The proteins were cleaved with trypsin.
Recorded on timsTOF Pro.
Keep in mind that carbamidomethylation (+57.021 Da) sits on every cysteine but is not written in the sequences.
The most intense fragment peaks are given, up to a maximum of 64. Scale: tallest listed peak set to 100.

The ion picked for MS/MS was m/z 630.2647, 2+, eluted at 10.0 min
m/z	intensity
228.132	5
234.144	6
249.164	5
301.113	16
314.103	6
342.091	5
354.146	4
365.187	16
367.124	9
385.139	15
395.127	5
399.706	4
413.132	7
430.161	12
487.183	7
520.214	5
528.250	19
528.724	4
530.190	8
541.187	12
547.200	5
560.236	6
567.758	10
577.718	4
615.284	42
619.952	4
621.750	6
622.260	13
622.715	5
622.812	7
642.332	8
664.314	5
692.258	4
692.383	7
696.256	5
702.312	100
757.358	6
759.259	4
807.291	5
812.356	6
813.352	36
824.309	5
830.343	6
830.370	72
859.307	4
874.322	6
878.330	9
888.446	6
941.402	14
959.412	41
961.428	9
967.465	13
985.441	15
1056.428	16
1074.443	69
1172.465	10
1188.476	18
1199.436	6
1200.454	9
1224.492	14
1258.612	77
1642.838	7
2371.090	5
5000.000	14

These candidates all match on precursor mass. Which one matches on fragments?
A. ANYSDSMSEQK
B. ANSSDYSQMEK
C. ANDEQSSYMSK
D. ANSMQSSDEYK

C

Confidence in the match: 0.99
Interpreted peaks: 702.312 -> y6, 830.370 -> y7, 1074.443 -> y9, 615.284 -> y5, 959.412 -> y8, 813.352 -> y7-NH3, 528.250 -> y4, 1188.476 -> y10, 301.113 -> b3, 1056.428 -> y9-H2O, 365.187 -> y3, 941.402 -> y8-H2O, 430.161 -> b4, 541.187 -> b5-NH3, 878.330 -> b8-NH3, 413.132 -> b4-NH3, 812.356 -> y7-H2O, 621.750 -> parent-NH3^2, 234.144 -> y2, 528.724 -> y9-H2O^2